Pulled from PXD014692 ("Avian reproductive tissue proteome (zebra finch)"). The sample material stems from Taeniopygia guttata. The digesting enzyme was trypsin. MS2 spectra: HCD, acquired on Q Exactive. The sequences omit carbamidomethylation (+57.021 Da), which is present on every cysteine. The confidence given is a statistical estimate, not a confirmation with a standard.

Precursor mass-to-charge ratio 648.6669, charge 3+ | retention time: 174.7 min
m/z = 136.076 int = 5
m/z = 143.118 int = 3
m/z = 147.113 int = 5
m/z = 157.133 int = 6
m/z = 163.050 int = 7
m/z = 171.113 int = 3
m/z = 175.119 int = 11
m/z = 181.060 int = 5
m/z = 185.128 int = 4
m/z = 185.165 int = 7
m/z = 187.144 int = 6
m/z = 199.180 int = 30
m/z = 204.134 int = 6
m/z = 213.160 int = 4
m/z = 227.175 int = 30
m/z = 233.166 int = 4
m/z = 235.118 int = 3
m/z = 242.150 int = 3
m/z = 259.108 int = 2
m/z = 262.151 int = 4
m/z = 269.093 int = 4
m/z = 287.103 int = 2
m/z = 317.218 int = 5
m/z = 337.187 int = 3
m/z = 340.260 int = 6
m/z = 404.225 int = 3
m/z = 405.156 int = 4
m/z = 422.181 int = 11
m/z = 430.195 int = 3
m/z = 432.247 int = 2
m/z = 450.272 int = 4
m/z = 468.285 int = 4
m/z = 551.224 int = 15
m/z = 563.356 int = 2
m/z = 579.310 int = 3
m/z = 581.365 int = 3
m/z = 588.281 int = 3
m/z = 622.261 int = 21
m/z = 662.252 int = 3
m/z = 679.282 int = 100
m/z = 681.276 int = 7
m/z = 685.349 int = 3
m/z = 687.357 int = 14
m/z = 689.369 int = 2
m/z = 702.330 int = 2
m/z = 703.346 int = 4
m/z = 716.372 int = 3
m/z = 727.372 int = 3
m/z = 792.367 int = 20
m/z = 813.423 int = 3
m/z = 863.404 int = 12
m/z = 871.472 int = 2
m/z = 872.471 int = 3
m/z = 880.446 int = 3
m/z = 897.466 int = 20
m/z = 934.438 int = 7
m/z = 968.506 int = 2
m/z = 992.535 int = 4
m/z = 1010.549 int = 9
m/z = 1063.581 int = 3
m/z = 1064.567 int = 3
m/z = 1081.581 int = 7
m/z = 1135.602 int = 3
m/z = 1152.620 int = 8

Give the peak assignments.
mz,ion
175.119,y(1) +R
262.151,y(2) +S
422.181,y(3) +C
551.224,y(4) +E
622.261,y(5) +A
679.282,y(6) +G
792.367,y(7) +L
863.404,y(8) +A
934.438,y(9) +A
171.113,b(2) +IG
468.285,b(5) +PSI
581.365,b(6) +L
897.466,b(9) +NSD
1010.549,b(10) +L
1081.581,b(11) +A
1152.620,b(12) +A
405.156,y(3)-17
662.252,y(6)-17
337.187,b(4)-18
450.272,b(5)-18
563.356,b(6)-18
880.446,b(9)-17
992.535,b(10)-18
1063.581,b(11)-18
1064.567,b(11)-17
1135.602,b(12)-17
143.118,a(2)
157.133,LA-28 internal
185.128,LA internal
199.180,IL-28 internal
227.175,IL internal
242.150,ALG internal
430.195,LNSD internal

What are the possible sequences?
1) IGPSILNSDLAALGAECSR [very strong]

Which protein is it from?
ribulose-phosphate 3-epimerase (RPE, H0ZMA5), residues 59 to 77.

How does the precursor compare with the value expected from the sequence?
With a calculated m/z of 648.6667, the error comes to +0.3 ppm.